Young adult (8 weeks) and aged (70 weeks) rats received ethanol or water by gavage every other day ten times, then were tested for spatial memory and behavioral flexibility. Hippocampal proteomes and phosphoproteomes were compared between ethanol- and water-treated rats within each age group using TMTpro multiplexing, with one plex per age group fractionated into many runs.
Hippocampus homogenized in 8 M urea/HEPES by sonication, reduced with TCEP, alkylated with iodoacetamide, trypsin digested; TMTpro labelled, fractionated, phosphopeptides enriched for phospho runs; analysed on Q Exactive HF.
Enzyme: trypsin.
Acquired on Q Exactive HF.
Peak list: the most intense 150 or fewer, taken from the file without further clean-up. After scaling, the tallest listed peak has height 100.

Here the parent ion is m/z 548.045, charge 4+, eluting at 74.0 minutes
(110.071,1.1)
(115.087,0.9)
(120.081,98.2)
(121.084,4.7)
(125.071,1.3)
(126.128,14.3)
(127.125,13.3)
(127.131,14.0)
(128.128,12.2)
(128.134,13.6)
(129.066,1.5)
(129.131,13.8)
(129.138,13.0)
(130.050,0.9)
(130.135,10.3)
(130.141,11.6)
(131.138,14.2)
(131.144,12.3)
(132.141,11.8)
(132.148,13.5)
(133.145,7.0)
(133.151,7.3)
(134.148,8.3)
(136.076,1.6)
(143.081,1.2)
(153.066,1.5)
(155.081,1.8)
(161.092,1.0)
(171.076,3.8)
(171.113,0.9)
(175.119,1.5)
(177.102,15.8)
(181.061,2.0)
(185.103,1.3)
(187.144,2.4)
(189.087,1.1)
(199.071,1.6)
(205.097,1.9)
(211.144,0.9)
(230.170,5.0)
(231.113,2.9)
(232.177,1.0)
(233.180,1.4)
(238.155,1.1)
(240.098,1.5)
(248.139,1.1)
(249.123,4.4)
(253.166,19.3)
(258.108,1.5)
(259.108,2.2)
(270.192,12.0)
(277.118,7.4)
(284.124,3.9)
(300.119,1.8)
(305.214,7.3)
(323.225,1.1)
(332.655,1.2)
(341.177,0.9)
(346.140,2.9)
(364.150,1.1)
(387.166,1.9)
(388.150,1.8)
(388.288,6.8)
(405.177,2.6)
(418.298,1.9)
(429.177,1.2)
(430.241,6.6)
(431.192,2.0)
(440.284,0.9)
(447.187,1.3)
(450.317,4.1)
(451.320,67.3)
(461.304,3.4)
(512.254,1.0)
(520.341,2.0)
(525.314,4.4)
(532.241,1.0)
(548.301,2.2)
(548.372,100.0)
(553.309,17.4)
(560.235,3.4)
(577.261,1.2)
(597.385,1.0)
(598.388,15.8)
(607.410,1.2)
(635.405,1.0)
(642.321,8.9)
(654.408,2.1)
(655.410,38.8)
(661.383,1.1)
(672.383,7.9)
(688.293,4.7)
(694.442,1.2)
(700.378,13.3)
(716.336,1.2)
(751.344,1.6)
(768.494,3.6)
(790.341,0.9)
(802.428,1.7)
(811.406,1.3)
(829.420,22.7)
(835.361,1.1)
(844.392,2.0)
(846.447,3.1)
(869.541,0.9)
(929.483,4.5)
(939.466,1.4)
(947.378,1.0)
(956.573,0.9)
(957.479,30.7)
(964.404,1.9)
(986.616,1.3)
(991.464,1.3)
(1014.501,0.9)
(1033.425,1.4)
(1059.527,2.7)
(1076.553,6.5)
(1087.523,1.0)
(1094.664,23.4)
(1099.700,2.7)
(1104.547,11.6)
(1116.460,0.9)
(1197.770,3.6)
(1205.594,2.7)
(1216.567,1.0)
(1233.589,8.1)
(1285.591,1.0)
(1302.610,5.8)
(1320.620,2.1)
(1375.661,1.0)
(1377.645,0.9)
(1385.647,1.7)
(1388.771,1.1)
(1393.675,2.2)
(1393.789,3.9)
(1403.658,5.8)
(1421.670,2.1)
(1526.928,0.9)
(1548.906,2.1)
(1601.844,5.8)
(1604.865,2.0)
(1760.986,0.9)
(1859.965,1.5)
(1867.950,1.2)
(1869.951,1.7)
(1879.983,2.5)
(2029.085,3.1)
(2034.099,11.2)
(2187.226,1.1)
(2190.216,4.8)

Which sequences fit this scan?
{"IRPGEFEQFESTIGFK[TMTpro]": "almost certain"}

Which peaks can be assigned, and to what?
120.081	Imm-F
451.320	y(1)
655.410	y(3)
957.479	b(8)
829.420	b(7)
253.166	b(2)-NH3
553.309	b(5)
598.388	y(2)
177.102	int. GF-CO
126.128	reporter
131.138	reporter
127.131	reporter
129.131	reporter
128.134	reporter
132.148	reporter
700.378	b(6)
127.125	reporter
129.138	reporter
131.144	reporter
128.128	reporter
270.192	b(2)
132.141	reporter
130.141	reporter
1104.547	b(9)
130.135	reporter
134.148	reporter
1233.589	b(10)
672.383	a(6)
277.118	int. EF
305.214	intact tag
133.151	reporter
133.145	reporter
1076.553	a(9)
1302.610	b(11)-H2O
1403.658	b(12)-H2O
688.293	int. PGEFEQ
121.084	Imm-F isotope
929.483	a(8)
249.123	int. EF-CO
525.314	a(5)
284.124	int. PGE
171.076	int. ST-H2O
768.494	y(4)
560.235	int. PGEFE
346.140	int. FES-H2O
1205.594	a(10)
405.177	int. FEQ
1393.675	a(12)
259.108	int. EF-H2O
1320.620	b(11)
1421.670	b(12)
431.192	int. PGEF
387.166	int. FEQ-H2O
205.097	int. GF
155.081	int. PG
175.119	b(3)-H2O++
258.108	int. EQ
240.098	int. EQ-H2O
939.466	b(8)-H2O
811.406	b(7)-H2O
189.087	int. ST
364.150	int. FES
1087.523	b(9)-NH3
1216.567	b(10)-NH3
161.092	int. ST-CO
869.541	y(5)
956.573	y(6)
171.113	int. IG

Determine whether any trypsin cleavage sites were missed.
No.